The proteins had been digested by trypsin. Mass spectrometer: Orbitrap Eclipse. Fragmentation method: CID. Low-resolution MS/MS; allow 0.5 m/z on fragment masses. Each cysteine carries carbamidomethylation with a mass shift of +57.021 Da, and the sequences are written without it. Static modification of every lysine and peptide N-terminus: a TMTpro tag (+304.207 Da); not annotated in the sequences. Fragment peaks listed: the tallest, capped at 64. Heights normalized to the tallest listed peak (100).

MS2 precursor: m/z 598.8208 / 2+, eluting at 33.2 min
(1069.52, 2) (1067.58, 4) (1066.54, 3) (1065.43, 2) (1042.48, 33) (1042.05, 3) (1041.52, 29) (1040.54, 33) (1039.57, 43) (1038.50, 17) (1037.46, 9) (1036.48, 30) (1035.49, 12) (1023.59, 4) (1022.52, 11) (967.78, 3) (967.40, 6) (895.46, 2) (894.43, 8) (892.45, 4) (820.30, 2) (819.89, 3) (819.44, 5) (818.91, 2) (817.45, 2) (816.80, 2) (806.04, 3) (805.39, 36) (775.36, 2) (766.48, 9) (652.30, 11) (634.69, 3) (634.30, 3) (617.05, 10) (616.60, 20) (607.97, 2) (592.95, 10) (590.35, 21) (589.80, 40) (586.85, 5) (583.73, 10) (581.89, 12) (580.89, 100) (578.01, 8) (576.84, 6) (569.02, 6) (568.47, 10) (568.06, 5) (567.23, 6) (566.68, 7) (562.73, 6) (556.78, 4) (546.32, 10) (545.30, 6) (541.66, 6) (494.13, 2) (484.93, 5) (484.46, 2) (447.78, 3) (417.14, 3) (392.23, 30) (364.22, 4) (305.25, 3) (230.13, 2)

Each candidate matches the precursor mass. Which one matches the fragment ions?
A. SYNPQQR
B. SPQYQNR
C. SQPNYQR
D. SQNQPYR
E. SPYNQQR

E, peptide SPYNQQR.

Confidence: near certain, 98%
Interpreted peaks: 364.22 a(1) | 392.23 b(1) | 545.30 y(4) | 589.80 p-H2O 2+ | 634.30 b(3)-H2O | 652.30 b(3) | 766.48 b(4) | 805.39 y(6) | 894.43 b(5) | 895.46 b(5) iso1 | 1022.52 b(6) | 1023.59 b(6) iso1